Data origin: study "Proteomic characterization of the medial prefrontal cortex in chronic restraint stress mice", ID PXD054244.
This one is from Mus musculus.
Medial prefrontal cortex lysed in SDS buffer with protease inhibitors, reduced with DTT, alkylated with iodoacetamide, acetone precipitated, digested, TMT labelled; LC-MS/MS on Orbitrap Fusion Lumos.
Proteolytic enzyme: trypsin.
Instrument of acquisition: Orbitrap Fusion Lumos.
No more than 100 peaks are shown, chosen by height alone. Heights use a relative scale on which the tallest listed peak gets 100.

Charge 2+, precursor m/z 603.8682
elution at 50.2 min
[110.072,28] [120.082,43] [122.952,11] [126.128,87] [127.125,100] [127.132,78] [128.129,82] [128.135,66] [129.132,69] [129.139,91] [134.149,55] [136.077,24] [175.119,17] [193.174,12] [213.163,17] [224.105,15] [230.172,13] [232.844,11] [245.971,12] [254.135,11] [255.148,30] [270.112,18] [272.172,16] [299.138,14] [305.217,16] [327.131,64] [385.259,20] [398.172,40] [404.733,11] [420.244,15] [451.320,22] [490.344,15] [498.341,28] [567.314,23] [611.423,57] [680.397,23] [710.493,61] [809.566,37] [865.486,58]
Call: Q(-17.03)SAGAVVIILPR [0.60]; or something else [0.40]
Fragment ions: y1 = 175.119; y2 = 272.172; y3 = 385.259; y4 = 498.341; y5 = 611.423; y6 = 710.493; y7 = 809.566; b3 = 270.112; b4 = 327.131; b5 = 398.172; y2-NH3 = 255.148; a4 = 299.138